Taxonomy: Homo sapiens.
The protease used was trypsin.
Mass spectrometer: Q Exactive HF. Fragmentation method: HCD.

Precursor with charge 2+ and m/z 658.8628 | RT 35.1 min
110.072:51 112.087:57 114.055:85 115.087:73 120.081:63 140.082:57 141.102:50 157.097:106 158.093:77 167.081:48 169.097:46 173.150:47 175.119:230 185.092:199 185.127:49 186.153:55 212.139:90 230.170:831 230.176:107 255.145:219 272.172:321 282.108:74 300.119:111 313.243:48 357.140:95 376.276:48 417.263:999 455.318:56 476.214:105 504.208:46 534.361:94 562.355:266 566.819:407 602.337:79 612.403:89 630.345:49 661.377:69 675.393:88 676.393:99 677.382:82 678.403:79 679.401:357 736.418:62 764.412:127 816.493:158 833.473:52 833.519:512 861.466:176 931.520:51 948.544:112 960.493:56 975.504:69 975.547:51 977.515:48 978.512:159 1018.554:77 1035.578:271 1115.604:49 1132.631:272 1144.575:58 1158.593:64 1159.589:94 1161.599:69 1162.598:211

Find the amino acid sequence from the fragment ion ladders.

A precursor at m/z 658.8628 with charge 2+ means a neutral mass of 1315.711 Da.

y ions read from the C-terminal end; the starting point is water plus a proton (19.018):
y1 175.119: +156.101 = R
y2 272.172: +97.053 = P
y? 833.519: +561.347 = a stretch that the mass alone does not identify
y? 948.544: +115.025 = D
y? 1035.578: +87.034 = S
y? 1132.631: +97.053 = P
MH+ exceeds the last y ion by 184.09, corresponding to possibly P + S

Series: b; read from: N-terminus; start: a proton (1.007):
b1 114.055: +113.048 = A with the terminal +42.01
b2 185.092: +71.037 = A

From these steps alone: (+42.01)-AAPSD{561.347}PR.

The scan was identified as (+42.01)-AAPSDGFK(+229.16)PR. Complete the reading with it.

The gap of 561.347 is GFK(+229.16), calculated 561.348.
Peptide mass: 1315.709 Da (calculated).

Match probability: 99%
Ions assigned: y1 +R at 175.119 | y2 +P at 272.172 | y5 +GFK(+229.16) at 833.519 | y5++ at 417.263 | y6 +D at 948.544 | y7 +S at 1035.578 | y8 +P at 1132.631 | y8++ at 566.819 | y9++ +A at 602.337 | b1 +(+42.01)-A at 114.055 | b2 +A at 185.092 | y1-NH3 at 158.093 | y2-NH3 at 255.145 | y3-NH3 at 612.403 | y5-NH3 at 816.493 | y6-NH3 at 931.520 | y7-NH3 at 1018.554 | y8-NH3 at 1115.604 | b2-H2O at 167.081 | a2 at 157.097 | int(AP-CO) at 141.102 | int(AP) at 169.097 | int(PSD-H2O) at 282.108 | int(PSD) at 300.119 | int(PSDG) at 357.140 | int(K(+229.16)P) at 455.318 | int(PSDGF) at 504.208 | int(GFK(+229.16)) at 562.355 | int(DGFK(+229.16)) at 677.382 | int(PSDGFK(+229.16)) at 861.466 | imm(R-NH3) at 112.087 | imm(F) at 120.081 | cleaved tag at 230.170